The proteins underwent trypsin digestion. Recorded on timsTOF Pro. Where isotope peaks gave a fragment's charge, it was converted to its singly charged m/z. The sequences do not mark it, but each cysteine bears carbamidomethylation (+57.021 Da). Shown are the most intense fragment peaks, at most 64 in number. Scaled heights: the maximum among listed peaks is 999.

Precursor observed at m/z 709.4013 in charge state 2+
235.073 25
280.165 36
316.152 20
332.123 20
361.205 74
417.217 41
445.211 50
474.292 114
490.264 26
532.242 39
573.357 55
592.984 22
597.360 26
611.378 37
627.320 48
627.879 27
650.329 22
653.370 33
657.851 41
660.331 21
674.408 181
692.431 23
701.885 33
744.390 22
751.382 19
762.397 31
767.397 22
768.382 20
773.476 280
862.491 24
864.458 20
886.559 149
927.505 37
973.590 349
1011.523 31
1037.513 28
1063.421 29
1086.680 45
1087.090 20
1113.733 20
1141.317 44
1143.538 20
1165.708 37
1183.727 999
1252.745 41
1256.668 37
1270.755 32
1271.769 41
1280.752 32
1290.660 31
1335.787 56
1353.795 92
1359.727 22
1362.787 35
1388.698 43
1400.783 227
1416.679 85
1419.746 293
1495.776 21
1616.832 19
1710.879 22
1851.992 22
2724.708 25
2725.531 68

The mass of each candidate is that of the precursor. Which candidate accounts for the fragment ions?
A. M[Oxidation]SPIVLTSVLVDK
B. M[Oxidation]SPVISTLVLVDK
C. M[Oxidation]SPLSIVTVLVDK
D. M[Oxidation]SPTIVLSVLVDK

(C)
Matching b and y ions: 10 for A, 8 for B, 15 for C and 9 for D.

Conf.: 0.99
Peak assignments:
mz,ion
361.21,y3
474.29,y4
573.36,y5
674.41,y6
773.48,y7
886.56,y8
973.59,y9
1086.68,y10
1183.73,y11
1270.76,y12
235.07,b2
332.12,b3
445.21,b4
532.24,b5
744.39,b7
1165.71,y11-H2O
1252.75,y12-H2O
627.32,b6-H2O
417.22,a4
611.38,internal PLSIVT
1271.77,y12 iso1